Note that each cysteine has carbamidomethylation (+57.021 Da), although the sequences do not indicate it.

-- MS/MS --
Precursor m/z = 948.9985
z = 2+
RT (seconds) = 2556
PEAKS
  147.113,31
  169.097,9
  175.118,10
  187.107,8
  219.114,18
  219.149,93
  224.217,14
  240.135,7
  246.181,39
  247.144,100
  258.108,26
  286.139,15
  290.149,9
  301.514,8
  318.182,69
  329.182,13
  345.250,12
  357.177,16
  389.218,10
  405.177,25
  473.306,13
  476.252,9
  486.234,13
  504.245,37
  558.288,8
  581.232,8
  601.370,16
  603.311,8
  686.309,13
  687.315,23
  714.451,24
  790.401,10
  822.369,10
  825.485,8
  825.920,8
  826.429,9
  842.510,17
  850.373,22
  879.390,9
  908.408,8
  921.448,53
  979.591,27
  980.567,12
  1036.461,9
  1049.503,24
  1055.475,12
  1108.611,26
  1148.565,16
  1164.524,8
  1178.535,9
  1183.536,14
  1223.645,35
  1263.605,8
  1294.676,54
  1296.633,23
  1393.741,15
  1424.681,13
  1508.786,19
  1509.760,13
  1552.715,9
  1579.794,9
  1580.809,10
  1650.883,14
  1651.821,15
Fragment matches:
147.113 → y1
246.181 → y2
345.250 → y3
473.306 → y4
601.370 → y5
714.451 → y6
842.510 → y7
1108.611 → y9
1223.645 → y10
1294.676 → y11
1393.741 → y12
1508.786 → y13
1579.794 → y14
790.401 → y14^2
825.920 → y15^2
247.144 → b2
318.182 → b3
389.218 → b4
504.245 → b5
603.311 → b6
1055.475 → b10
1183.536 → b11
1296.633 → b12
1424.681 → b13
1651.821 → b15
825.485 → y7-NH3
486.234 → b5-H2O
219.149 → a2
476.252 → a5
219.114 → int(FA)
258.108 → int(AAD)
286.139 → int(ADV)
290.149 → int(FAA)
357.177 → int(AADV)
405.177 → int(FAAD)
826.429 → y15^2 iso1
1580.809 → y14 iso1
Rank 1: VFAADVADEHQLQQVVK (99%)
Formula: C84H133N23O27
Calculated mass: 1895.9741 Da
Share of listed intensity explained: 70%
Bond coverage: 14 of 16
Measured neutral mass: 1895.982 Da
Order not shown by the fragments: V1-F2, E9-H10

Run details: The sample was sourced from Streptomyces peucetius subsp. caesius. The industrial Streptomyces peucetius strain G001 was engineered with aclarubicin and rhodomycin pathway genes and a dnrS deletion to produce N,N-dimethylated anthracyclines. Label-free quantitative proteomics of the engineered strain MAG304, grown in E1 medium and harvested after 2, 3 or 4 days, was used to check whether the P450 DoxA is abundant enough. The sample was digested using trypsin. Fragment spectra were generated by HCD and measured on Q Exactive HF.